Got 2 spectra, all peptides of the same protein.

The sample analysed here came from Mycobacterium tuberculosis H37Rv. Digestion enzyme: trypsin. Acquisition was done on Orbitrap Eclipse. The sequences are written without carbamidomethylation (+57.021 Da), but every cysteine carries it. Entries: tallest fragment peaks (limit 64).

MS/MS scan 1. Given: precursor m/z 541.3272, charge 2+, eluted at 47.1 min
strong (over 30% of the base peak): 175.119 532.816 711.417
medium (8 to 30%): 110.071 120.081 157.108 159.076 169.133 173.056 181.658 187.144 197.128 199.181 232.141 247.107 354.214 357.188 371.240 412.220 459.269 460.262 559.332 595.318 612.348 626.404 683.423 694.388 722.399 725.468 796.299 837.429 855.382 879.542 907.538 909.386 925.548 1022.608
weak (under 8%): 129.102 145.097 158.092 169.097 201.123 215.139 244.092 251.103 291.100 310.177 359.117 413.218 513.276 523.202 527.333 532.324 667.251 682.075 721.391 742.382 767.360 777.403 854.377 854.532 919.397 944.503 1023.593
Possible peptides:
1. RAEVVGVPVR [very strong, 99%]
Labelled peaks:
175.119 → y1
371.240 → y3
527.333 → y5
626.404 → y6
725.468 → y7
925.548 → y9
357.188 → b3
612.348 → b6
711.417 → b7
907.538 → b9
157.108 → y1-H2O
158.092 → y1-NH3
354.214 → y3-NH3
595.318 → b6-NH3
694.388 → b7-NH3
683.423 → a7
879.542 → a9
532.324 → p-H2O++
532.816 → p-NH3++
169.133 → internal VP-CO
197.128 → internal VP

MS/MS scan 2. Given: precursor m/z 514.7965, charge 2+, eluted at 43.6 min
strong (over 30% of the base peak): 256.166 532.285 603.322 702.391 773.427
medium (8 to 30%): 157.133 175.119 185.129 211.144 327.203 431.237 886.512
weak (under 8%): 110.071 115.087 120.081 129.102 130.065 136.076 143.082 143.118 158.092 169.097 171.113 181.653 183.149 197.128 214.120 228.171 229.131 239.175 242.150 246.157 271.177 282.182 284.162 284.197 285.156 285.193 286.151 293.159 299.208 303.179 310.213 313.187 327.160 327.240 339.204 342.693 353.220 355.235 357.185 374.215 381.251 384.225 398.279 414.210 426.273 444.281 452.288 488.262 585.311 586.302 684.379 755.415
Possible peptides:
1. AALAVATGAGAR [very strong, 99%]
Labelled peaks:
175.119 → y1
246.157 → y2
303.179 → y3
374.215 → y4
431.237 → y5
532.285 → y6
603.322 → y7
702.391 → y8
773.427 → y9
886.512 → y10
143.082 → b2
256.166 → b3
327.203 → b4
426.273 → b5
158.092 → y1-NH3
229.131 → y2-NH3
286.151 → y3-NH3
357.185 → y4-NH3
414.210 → y5-NH3
585.311 → y7-H2O
293.159 → y7-H2O++
684.379 → y8-H2O
342.693 → y8-H2O++
755.415 → y9-H2O
115.087 → a2
228.171 → a3
299.208 → a4
398.279 → a5
143.118 → internal AV-CO
157.133 → internal AL-CO
171.113 → internal AV
185.129 → internal AL
242.150 → internal AVA
284.197 → internal LAV
355.235 → internal ALAV

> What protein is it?
UDP-N-acetylglucosamine--N-acetylmuramyl-(pentapeptide) pyrophosphoryl-undecaprenol N-acetylglucosamine transferase (murG, P9WJK9).

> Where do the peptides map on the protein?
RAEVVGVPVR (195-204), AALAVATGAGAR (396-407).

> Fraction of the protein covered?
covered=22; length=410 residues; coverage=5%